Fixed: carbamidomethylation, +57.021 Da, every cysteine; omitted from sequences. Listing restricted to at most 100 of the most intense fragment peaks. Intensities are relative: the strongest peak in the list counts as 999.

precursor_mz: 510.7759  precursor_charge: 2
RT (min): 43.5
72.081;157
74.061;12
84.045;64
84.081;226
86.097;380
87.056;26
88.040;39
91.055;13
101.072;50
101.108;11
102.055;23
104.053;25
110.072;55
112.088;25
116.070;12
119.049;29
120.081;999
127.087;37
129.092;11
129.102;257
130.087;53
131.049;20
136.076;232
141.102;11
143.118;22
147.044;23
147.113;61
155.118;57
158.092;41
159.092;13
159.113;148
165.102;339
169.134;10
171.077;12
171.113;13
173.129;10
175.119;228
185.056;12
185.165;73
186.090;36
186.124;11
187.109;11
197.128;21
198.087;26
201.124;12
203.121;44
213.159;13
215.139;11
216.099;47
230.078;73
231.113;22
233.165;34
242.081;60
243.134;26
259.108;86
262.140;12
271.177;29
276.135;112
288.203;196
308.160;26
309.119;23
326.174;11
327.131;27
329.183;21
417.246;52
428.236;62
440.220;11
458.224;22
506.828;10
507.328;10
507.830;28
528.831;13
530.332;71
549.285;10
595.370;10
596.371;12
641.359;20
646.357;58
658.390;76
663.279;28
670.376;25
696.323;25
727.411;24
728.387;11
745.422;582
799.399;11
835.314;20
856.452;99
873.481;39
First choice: FQSQLEIR (confidence 99%)
Calculated mass: 1019.5400 Da
Precursor error: -2.7 ppm
Intensity explained: 56%
Backbone bonds with an ion: 7 of 7
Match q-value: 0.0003
From protein: Proline dehydrogenase (DPMN_012428, A0A9D4N3E8)
Location: 184-191
Species: Dreissena polymorpha
Neutral mass: 1019.537 Da
Order not fixed by the main ion series: none
Ion assignments: [(84.045, "imm. E-H2O"), (86.097, "imm. L/I"), (101.072, "imm. Q"), (102.055, "imm. E"), (112.088, "imm. R-NH3"), (120.081, "imm. F"), (158.092, "y_1-NH3"), (175.119, "y_1"), (198.087, "int. QS-H2O"), (215.139, "int. LE-CO"), (216.099, "int. QS"), (243.134, "int. LE"), (259.108, "b_2-NH3"), (271.177, "y_2-NH3"), (276.135, "b_2"), (288.203, "y_2"), (329.183, "int. SQL"), (417.246, "y_3"), (428.236, "y_7-H2O++"), (458.224, "int. SQLE"), (530.332, "y_4"), (641.359, "y_5-NH3"), (658.390, "y_5"), (727.411, "y_6-H2O"), (745.422, "y_6"), (856.452, "y_7-NH3"), (873.481, "y_7")]

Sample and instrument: Taxon: Dreissena polymorpha. The digest was prepared with trypsin. Analysis was carried out on Q Exactive.